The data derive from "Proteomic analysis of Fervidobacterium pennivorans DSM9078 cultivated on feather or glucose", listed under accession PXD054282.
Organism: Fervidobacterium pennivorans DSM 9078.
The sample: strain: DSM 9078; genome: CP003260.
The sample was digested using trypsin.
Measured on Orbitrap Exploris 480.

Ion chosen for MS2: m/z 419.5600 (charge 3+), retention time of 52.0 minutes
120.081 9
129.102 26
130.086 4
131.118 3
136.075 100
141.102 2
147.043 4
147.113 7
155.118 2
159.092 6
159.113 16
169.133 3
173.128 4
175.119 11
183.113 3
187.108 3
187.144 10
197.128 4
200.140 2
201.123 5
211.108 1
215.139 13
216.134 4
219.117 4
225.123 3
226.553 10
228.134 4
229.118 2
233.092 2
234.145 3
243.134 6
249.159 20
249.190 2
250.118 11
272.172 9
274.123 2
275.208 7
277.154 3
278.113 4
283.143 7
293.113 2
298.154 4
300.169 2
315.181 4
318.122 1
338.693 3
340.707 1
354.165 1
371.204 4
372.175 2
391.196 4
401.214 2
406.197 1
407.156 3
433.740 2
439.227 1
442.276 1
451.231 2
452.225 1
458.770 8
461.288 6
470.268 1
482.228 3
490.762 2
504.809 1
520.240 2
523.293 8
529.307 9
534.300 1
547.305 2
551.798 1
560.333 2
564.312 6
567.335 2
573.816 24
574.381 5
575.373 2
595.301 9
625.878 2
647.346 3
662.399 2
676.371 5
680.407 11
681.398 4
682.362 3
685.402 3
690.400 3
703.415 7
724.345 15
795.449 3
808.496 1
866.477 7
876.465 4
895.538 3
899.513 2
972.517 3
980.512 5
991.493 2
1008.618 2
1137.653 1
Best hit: YINYELWKK
Probability correct: 0.99
Also possible: n/a
Modified residues: none
Calculated mass: 1255.6601 Da
Mass error: -1.5 ppm
Intensity explained: 38%
Bond coverage: 7 of 8
Termini: one end was not made by the enzyme
Order not shown by the fragments: E5-L6
Annotation:
147.113	y1
275.208	y2
461.288	y3
703.415	y5
866.477	y6
433.740	y6 2+
980.512	y7
490.762	y7 2+
547.305	y8 2+
277.154	b2
391.196	b3
129.102	y1-H2O
130.086	y1-NH3
685.402	y5-H2O
249.159	a2
406.197	internal YEL
407.156	internal NYE
520.240	internal INYE
136.075	imm Y
159.092	imm W